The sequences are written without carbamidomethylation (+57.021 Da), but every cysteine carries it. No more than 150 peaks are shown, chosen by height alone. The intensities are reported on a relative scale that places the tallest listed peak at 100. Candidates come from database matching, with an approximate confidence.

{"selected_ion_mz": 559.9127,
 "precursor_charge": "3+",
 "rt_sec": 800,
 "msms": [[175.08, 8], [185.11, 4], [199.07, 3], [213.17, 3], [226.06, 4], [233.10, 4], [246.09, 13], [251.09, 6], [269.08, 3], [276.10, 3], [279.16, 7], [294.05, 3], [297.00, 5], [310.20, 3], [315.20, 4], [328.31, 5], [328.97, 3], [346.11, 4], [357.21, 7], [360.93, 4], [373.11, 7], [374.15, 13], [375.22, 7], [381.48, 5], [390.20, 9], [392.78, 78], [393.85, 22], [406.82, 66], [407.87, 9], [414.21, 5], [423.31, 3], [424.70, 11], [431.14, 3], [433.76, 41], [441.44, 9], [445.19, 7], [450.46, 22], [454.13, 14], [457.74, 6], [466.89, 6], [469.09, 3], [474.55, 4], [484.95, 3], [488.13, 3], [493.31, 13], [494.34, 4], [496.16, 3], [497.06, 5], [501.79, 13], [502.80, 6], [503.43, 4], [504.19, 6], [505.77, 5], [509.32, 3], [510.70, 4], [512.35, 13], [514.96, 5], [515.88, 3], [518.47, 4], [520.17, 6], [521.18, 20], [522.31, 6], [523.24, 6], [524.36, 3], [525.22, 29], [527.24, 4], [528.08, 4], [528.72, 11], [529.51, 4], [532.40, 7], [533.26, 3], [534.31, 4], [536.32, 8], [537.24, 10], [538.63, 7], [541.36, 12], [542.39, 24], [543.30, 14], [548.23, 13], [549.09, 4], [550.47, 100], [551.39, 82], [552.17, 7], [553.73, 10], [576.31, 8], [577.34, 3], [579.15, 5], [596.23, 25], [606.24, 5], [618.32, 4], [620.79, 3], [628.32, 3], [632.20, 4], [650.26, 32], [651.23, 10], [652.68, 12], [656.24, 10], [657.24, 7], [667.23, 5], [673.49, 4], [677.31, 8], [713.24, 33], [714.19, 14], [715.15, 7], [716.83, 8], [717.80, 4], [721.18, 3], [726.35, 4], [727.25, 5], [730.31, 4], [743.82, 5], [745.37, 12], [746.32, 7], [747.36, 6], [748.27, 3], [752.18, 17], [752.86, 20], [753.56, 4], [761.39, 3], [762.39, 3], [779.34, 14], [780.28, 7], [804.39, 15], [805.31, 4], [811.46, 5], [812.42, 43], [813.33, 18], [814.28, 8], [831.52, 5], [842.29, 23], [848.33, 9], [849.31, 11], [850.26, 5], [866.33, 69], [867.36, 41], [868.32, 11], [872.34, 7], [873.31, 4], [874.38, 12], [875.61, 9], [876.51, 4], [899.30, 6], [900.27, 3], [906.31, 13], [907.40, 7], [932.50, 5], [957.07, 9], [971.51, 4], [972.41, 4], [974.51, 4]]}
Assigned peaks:
ion	m/z
y1	175.08
y2	246.09
y3	374.15
y4	521.18
y5	650.26
y6	779.34
y6^2	390.20
y7	866.33
y7^2	433.76
b2	251.09
b5	656.24
b6	713.24
b7	812.42
b7^2	406.82
b8	899.30
b8^2	450.46
b11^2	652.68
b12^2	716.83
y7-NH3	849.31
y4 iso1	522.31
y5 iso1	651.23
y6 iso1	780.28
b7 iso1	813.33
y7-NH3 iso1	850.26
y7 iso1	867.36
b8 iso1	900.27
Candidate: HLEEM[+15.9949]GVSEEM[+15.9949]QAR
Chance of being right: 99%
Mods: oxidation on M5 and oxidation on M11
Molecular formula: C66H108N20O27S2
Calculated mass: 1676.7134 Da
Precursor error: +1.7 ppm
Explained intensity: 32%
Backbone bonds with an ion: 10 of 13
From protein: Prostacyclin synthase (Ptgis, O35074)
Protein positions: 263-276
Organism: Mus musculus
Neutral mass: 1676.716 Da

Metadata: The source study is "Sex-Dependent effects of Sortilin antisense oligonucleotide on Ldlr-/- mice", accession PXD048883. Derived from Mus musculus. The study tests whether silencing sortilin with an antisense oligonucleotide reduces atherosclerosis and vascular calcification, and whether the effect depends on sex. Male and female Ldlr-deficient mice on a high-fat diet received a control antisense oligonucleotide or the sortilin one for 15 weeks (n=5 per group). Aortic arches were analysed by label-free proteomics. Recorded for this sample: material: aortic arch; genotype: Ldlr knockout; medium: high-fat diet; time: 15 weeks of treatment; treatment: control antisense oligonucleotide (ASO-CT). The sample was digested using trypsin. Data were collected with CID fragmentation on Orbitrap Fusion Lumos. Fragments were measured at unit resolution, so match them within 0.5 m/z.